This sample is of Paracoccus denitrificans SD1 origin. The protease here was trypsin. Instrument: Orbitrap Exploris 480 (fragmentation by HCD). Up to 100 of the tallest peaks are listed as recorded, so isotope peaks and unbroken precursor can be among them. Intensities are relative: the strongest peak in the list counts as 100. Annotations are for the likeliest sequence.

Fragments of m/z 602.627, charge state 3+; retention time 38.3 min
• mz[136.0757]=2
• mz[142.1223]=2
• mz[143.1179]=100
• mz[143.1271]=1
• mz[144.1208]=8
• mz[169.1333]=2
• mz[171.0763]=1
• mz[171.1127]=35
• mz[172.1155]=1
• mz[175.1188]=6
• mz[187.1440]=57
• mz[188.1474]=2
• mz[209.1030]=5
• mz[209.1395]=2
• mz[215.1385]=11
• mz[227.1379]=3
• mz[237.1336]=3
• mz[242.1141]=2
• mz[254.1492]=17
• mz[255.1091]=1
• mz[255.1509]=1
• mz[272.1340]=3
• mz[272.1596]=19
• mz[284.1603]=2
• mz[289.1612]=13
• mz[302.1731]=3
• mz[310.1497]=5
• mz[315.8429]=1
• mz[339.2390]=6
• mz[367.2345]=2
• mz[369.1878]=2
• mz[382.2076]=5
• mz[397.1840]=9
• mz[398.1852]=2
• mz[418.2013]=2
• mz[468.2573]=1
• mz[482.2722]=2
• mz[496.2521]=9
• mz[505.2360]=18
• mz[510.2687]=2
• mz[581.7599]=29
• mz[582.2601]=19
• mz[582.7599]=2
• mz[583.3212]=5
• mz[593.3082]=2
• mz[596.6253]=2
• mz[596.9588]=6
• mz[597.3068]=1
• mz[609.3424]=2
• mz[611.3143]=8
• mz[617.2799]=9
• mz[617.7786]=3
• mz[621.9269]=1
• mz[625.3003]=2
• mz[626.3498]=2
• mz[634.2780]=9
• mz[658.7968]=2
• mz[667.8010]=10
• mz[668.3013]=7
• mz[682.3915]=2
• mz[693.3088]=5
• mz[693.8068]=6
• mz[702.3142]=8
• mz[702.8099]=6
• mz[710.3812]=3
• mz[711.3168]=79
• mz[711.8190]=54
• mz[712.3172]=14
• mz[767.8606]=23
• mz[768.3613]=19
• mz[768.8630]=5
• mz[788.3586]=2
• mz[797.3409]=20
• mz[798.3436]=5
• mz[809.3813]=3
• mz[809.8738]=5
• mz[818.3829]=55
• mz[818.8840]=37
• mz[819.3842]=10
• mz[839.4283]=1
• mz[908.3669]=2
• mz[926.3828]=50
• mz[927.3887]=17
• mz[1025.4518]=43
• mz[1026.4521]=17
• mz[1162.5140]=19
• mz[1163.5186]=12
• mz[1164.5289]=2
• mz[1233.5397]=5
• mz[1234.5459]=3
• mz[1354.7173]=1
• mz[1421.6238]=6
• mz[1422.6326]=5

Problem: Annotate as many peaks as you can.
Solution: 175.1188 [y1 +R], 289.1612 [y2 +N], 418.2013 [y3 +E], 505.2360 [y4 +S], 634.2780 [y5 +E], 797.3409 [y6 +Y], 926.3828 [y7 +E], 1025.4518 [y8 +V], 1162.5140 [y9 +H], 581.7599 [y9^2], 1233.5397 [y10 +A], 617.2799 [y10^2], 667.8010 [y11^2 +T], 1421.6238 [y12 +S], 711.3168 [y12^2], 767.8606 [y13^2 +I], 818.3829 [y14^2 +T], 171.1127 [b2 +GI], 272.1596 [b3 +T], 272.1340 [y2-17], 908.3669 [y7-18], 658.7968 [y11-18^2], 702.3142 [y12-18^2], 809.3813 [y14-18^2], 809.8738 [y14-17^2], 254.1492 [b3-18], 367.2345 [b4-18], 626.3498 [b7-18], 382.2076 [b8-18^2], 143.1179 [a2], 596.6253 [precursor-18^3], 187.1440 [int(IT-28)], 209.1030 [int(AH)], 209.1395 [int(HV-28)], 215.1385 [int(IT)], 237.1336 [int(HV)], 284.1603 [int(TIS-18)], 302.1731 [int(TIS)], 310.1497 [int(TAH)], 397.1840 [int(STAH)], 136.0757 [immonium Y], 144.1208 [a2 isotope], 172.1155 [b2 isotope], 188.1474 [int(IT-28) isotope], 255.1509 [b3-18 isotope], 398.1852 [int(STAH) isotope], 582.2601 [y9^2 isotope], 582.7599 [y9^2 2nd isotope], 617.7786 [y10^2 isotope], 668.3013 [y11^2 isotope], 702.8099 [y12-18^2 isotope], 711.8190 [y12^2 isotope], 712.3172 [y12^2 2nd isotope], 768.3613 [y13^2 isotope], 768.8630 [y13^2 2nd isotope], 798.3436 [y6 isotope], 818.8840 [y14^2 isotope], 819.3842 [y14^2 2nd isotope], 927.3887 [y7 isotope], 1026.4521 [y8 isotope], 1163.5186 [y9 isotope], 1164.5289 [y9 2nd isotope], 1234.5459 [y10 isotope], 1422.6326 [y12 isotope]

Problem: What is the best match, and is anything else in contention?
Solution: GITISTAHVEYESENR, secure, 99%

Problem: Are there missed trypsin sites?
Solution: No site was missed.

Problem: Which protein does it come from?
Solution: Elongation factor Tu (tuf1, A1B002), residues 55 to 70.